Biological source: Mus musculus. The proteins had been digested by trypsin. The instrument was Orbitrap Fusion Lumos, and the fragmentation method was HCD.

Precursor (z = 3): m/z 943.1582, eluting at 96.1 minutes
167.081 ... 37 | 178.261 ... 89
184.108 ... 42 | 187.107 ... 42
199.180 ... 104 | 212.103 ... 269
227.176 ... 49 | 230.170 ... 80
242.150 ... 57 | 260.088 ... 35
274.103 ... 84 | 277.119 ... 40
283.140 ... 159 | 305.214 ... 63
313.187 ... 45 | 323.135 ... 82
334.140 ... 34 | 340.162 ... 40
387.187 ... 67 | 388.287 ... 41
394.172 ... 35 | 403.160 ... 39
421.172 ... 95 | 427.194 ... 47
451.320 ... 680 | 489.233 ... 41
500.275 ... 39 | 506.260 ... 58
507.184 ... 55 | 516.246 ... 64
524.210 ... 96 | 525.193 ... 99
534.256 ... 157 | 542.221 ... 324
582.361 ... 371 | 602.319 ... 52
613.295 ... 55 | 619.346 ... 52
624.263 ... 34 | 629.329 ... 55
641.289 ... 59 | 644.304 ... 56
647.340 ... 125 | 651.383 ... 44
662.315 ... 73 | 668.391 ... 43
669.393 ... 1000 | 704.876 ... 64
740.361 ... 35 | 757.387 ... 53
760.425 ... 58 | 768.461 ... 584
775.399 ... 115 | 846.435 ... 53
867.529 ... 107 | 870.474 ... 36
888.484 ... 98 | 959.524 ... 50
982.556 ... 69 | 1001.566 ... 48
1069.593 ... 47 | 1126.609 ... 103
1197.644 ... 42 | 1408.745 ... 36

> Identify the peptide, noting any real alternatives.
LISGEFIGALAMSEPNAGSDVVSMK[TMTpro]
Estimated confidence: very high, 99%

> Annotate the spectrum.
| m/z | ion |
|---|---|
| 451.320 | y1 |
| 582.361 | y2 |
| 669.393 | y3 |
| 768.461 | y4 |
| 867.529 | y5 |
| 982.556 | y6 |
| 1069.593 | y7 |
| 1126.609 | y8 |
| 1197.644 | y9 |
| 1408.745 | y11 |
| 704.876 | y11²⁺ |
| 227.176 | b2 |
| 500.275 | b5 |
| 647.340 | b6 |
| 760.425 | b7 |
| 888.484 | b9 |
| 1001.566 | b10 |
| 651.383 | y3-H2O |
| 629.329 | b6-H2O |
| 870.474 | b9-H2O |
| 199.180 | a2 |
| 619.346 | a6 |
| 184.108 | PN-CO internal |
| 187.107 | VS internal |
| 212.103 | PN internal |
| 242.150 | IGA internal |
| 260.088 | GSD internal |
| 274.103 | SGE internal |
| 277.119 | EF internal |
| 283.140 | PNA internal |
| 313.187 | GALA internal |
| 334.140 | GEF internal |
| 340.162 | PNAG internal |
| 387.187 | ISGE internal |
| 421.172 | SGEF internal |
| 427.194 | PNAGS internal |
| 542.221 | PNAGSD internal |
| 305.214 | intact tag |

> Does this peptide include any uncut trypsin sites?
No missed cleavages.

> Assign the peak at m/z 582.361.
The ion y2 accounts for m/z 582.361: the last 2 residues (MK), charge 1+.

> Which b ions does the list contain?
b2, b5, b6, b7, b9 and b10.

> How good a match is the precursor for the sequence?
A theoretical m/z of 943.1562 puts the error at +2.1 ppm.